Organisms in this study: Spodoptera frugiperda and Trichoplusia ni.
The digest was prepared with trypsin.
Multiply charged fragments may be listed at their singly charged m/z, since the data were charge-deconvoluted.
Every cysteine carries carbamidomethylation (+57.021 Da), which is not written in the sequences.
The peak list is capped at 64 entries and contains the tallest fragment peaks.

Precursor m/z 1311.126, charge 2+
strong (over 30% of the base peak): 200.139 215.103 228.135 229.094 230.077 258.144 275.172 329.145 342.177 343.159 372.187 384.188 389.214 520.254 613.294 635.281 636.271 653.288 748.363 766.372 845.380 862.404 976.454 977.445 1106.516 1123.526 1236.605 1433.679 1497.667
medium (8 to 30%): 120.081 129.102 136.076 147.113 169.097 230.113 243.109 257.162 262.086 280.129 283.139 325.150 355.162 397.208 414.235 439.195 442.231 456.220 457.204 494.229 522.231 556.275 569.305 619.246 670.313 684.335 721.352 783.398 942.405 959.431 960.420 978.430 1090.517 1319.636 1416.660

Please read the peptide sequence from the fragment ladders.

Precursor (2+) at m/z 1311.126: neutral mass 2620.237 Da.

Here is the y series, read from the C-terminus and starting from water plus a proton (19.018):
y1 147.113: +128.095 = K
y2 275.172: +128.059 = Q
y3 389.214: +114.042 = N
y4 520.254: +131.040 = M
y5 635.281: +115.027 = D
y6 748.363: +113.082 = L/I
y7 862.404: +114.041 = N
y8 976.454: +114.050 = N
y9 1123.526: +147.072 = F
y10 1236.605: +113.079 = L/I
y12 1497.667: +261.062 = a gap that fits C(+57.02) + T, or M(+15.99) + N (order open)
Delta (MH+ - last y): 1123.58 = residues left unassigned

b-ion ladder, read starting at the N-terminus, from a single proton (1.007):
b2 215.103: +214.096 = a gap that fits D + V (order open)
b3 329.145: +114.042 = N
b4 442.231: +113.086 = L/I
b5 556.275: +114.044 = N
b6 670.313: +114.038 = N
b7 783.398: +113.085 = L/I

Given the precursor mass, the b ion at 783.398 and the y ion at 1497.667 break bonds that are 341.19 apart: residues left unassigned

The steps fix [214.096 Da]NLNNL[341.19 Da][261.062 Da]LFNNLDMNQK, where a mass stands for residues that they leave open. I and L are not distinguished.

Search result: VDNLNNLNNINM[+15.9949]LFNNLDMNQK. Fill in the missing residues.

VD weighs 214.095, for the gap of 214.096.
NNI weighs 341.170, for the gap of 341.19.
NM[+15.9949] weighs 261.078, for the gap of 261.062.
Whole peptide: calculated 2620.237 Da, measured 2620.237.

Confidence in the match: 0.99
Assignments: immonium F 120.08 | y(1)-H2O 129.10 | y(1) 147.11 | internal NL-CO 200.14 | b(2) 215.10 | internal NL 228.14 | internal NN 229.09 | internal DN 230.08 | internal NQ 243.11 | y(2)-H2O 257.16 | y(2)-NH3 258.14 | internal NM[+15.9949] 262.09 | y(2) 275.17 | b(3) 329.15 | internal NLN 342.18 | internal DNL 343.16 | y(3)-NH3 372.19 | y(3) 389.21 | a(4) 414.24 | b(4) 442.23 | internal NLNN 456.22 | internal DNLN 457.20 | y(4) 520.25 | b(5) 556.28 | y(5) 635.28 | b(6)-NH3 653.29 | b(6) 670.31 | y(6) 748.36 | b(7)-NH3 766.37 | b(7) 783.40 | y(7)-NH3 845.38 | y(7) 862.40 | y(8)-NH3 959.43 | y(8) 976.45 | y(18)++ 1090.52 | y(9) 1123.53 | y(10) 1236.61 | y(11)-CH4SO 1319.64 | y(12)-CH4SO 1433.68 | y(12) 1497.67